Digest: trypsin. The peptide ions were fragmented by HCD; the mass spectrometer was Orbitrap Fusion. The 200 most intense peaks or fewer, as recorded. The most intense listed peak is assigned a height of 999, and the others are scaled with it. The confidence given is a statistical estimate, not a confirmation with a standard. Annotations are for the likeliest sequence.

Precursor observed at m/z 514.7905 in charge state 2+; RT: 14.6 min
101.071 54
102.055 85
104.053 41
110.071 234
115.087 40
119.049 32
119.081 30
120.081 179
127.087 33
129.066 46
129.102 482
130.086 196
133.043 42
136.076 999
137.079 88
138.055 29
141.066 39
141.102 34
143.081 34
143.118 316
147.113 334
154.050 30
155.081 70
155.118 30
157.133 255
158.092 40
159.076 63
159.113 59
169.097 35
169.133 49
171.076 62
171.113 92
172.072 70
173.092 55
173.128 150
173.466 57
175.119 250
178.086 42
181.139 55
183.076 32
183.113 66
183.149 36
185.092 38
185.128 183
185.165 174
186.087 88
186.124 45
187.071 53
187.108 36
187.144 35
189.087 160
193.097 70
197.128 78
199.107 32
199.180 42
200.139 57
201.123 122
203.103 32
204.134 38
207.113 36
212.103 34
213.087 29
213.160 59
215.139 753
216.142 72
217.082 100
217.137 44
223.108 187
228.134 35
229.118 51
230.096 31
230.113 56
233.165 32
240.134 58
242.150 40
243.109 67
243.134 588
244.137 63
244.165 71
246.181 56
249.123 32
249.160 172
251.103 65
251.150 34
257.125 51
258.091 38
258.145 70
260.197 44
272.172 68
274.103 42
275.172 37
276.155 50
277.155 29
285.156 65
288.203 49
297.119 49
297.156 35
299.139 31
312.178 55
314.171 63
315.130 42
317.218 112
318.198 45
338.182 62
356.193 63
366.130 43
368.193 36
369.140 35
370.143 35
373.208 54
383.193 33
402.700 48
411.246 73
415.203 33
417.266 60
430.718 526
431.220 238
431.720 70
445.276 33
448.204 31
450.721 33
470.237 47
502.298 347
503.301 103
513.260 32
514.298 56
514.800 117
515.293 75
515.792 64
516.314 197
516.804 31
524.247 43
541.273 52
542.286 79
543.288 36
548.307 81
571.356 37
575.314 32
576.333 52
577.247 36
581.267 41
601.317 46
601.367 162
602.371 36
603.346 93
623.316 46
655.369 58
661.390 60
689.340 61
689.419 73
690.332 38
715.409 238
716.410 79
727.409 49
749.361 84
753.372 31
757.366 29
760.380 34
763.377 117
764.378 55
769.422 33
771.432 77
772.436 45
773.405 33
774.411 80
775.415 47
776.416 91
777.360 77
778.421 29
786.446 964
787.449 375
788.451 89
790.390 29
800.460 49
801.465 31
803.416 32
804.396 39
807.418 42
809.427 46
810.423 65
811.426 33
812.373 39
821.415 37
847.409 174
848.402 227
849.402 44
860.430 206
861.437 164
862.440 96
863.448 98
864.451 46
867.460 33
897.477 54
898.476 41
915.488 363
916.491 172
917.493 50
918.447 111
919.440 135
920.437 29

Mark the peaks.
147.11 y1 | 246.18 y2 | 317.22 y3 | 445.28 y4 | 502.30 y5 | 601.37 y6 | 715.41 y7 | 786.45 y8 | 915.49 y9 | 243.13 b2 | 314.17 b3 | 129.10 y1-H2O | 130.09 y1-NH3 | 769.42 y8-NH3 | 897.48 y9-H2O | 215.14 a2 | 257.13 internal-GQA | 285.16 internal-ANV | 297.12 internal-EAN-H2O | 315.13 internal-EAN | 356.19 internal-VGQA | 101.07 imm Q | 102.06 imm E | 216.14 a2 isotope | 244.14 b2 isotope | 503.30 y5 isotope | 602.37 y6 isotope | 716.41 y7 isotope | 787.45 y8 isotope | 788.45 y8 2nd isotope | 898.48 y9-H2O isotope | 916.49 y9 isotope | 917.49 y9 2nd isotope

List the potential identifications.
IEANVGQAVK [very high]

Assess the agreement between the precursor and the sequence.
+0.2 ppm, based on a calculated m/z of 514.7904.